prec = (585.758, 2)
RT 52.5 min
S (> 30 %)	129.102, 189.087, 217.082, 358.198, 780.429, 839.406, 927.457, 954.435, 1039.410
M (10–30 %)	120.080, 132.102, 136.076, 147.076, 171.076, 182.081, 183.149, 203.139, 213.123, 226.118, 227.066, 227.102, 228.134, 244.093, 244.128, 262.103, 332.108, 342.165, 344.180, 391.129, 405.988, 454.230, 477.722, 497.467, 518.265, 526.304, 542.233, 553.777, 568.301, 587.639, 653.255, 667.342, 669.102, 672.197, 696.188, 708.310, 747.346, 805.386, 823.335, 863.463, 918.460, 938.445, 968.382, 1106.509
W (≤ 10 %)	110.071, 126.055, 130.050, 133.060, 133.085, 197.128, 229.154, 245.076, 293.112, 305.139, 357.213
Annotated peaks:
| m/z | ion |
|---|---|
| 839.406 | y8 |
| 954.435 | y9 |
| 189.087 | a2 |
| 217.082 | b2 |
| 1039.410 | b10 |
| 332.108 | b3 |
| 132.102 | y1 |
| 968.382 | b9 |
| 518.265 | y5 |
| 203.139 | y2 |
| 477.722 | y9^2 |
| 653.255 | b6 |
| 110.071 | imm H |
Assignment: SEDPSHPSMAL, 99%
Mods: none | Molecular formula: C48H75N13O19S | Intensity explained: 36% | Cleavages seen: 5 of 10 | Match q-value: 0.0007 | Protein's organism: Homo sapiens | Order taken from the database: S1-E2, P4-H6, P7-M9

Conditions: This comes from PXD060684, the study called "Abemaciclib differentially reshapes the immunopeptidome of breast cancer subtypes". In terms of species, the sample is from Homo sapiens. The sample: strain: CAMA-1; material: cell line; health: breast adenocarcinoma (HR+); treatment: abemaciclib. Enzyme: none (no digestion step). Acquired on LTQ FT.